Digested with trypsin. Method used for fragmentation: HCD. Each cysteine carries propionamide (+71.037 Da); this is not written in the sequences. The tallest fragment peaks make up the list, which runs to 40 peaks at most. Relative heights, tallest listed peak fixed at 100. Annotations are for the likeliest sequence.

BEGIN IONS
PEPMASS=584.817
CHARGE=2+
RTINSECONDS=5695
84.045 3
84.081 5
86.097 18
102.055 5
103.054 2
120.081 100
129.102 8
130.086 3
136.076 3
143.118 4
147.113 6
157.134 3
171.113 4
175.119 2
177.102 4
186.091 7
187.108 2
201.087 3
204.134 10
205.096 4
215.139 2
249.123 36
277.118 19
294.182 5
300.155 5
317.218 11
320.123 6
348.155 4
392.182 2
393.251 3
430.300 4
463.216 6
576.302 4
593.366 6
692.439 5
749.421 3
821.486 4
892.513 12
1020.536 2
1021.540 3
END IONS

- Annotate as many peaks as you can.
  m/z 147.113: y1 +K
m/z 204.134: y2 +G
m/z 317.218: y3 +L
m/z 430.300: y4 +I
m/z 593.366: y5 +Y
m/z 692.439: y6 +V
m/z 892.513: y8 +AE
m/z 277.118: b2 +FE
m/z 348.155: b3 +A
m/z 129.102: y1-H2O
m/z 130.086: y1-NH3
m/z 187.108: y2-NH3
m/z 249.123: a2
m/z 576.302: prec-NH3++
m/z 143.118: int. LG-CO
m/z 171.113: int. LG
m/z 201.087: int. EA
m/z 300.155: int. AEV
m/z 392.182: int. EVY
m/z 463.216: int. AEVY
m/z 84.045: immonium E-H2O
m/z 84.081: immonium K-NH3
m/z 86.097: immonium L/I
m/z 102.055: immonium E
m/z 120.081: immonium F
m/z 136.076: immonium Y

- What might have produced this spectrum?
  FEAEVYILGK, probability 0.99
Apparently also in the isolation window: FGDVENIVFK (2+, m/z 584.31): b2 205.096, y2 294.182, b3 320.123, y3 393.251, y6 749.421, y9 1020.536